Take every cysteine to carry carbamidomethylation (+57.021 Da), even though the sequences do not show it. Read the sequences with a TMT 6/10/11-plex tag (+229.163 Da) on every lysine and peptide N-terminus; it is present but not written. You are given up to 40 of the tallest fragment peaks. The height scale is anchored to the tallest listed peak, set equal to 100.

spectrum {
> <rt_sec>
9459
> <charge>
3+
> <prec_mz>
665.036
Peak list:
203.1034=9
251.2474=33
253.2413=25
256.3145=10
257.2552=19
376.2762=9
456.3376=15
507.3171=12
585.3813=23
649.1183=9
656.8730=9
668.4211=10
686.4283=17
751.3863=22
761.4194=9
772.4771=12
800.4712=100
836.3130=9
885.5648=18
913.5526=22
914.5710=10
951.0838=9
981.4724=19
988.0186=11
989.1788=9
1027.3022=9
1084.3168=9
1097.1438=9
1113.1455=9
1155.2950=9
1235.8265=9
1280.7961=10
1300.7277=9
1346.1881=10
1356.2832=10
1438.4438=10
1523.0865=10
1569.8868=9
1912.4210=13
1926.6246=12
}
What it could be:
1) LLETNLVTEDEMK (confidence 0.99)
Formula: C81[13C]8H151N17[15N]2O29S; Calculated mass: 1992.0855 Da; Bonds covered: 9 of 12
Ions assigned: 376.2762 = y1; 507.3171 = y2; 751.3863 = y4; 981.4724 = y6; 456.3376 = b2; 585.3813 = b3; 686.4283 = b4; 800.4712 = b5; 913.5526 = b6; 668.4211 = b4-H2O; 772.4771 = a5; 885.5648 = a6

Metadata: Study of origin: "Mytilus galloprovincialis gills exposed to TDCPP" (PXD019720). The sample derives from Mytilus galloprovincialis. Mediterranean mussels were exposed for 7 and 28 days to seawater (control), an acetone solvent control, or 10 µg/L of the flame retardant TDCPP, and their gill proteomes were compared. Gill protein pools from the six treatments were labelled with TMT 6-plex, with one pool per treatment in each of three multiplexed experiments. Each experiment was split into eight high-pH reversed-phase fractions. Digestion protease: trypsin. Instrument | LTQ Orbitrap Elite.